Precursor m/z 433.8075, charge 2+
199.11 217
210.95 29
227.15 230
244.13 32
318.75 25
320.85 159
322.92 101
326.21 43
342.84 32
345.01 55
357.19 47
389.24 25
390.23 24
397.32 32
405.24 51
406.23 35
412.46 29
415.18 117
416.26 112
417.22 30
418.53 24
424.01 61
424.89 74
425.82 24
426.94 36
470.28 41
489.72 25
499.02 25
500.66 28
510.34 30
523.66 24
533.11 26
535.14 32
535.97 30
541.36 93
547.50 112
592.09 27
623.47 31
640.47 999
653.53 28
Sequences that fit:
- LIVAILPK (confidence 0.99)
Elemental formula: C43H79N9O9
Calculated monoisotopic mass: 865.6001 Da
Mass error: +0.4 ppm
Explained intensity: 61%
Bond coverage: 5 of 7
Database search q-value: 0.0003
Observed mass: 865.600 Da
Stretches of unproven order: P7-K8
Peak assignments: 199.11 = a2 | 227.15 = b2 | 244.13 = y2 | 320.85 = y6²⁺ | 326.21 = b3 | 357.19 = y3 | 397.32 = b4 | 470.28 = y4 | 510.34 = b5 | 541.36 = y5 | 623.47 = b6 | 640.47 = y6

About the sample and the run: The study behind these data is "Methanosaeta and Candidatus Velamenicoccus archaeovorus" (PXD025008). Experimental condition: run type: fraction series; organism: Methanosaeta and Candidatus Velamenicoccus archaeovorus (enrichment culture); material: cells; medium: methanogenic medium with limonene as carbon source; fraction: gel slice 10. Proteins were cut into peptides with trypsin. Tandem mass spectra were obtained on LTQ Orbitrap Velos by means of CID fragmentation. Fragment tolerance: 0.5 m/z.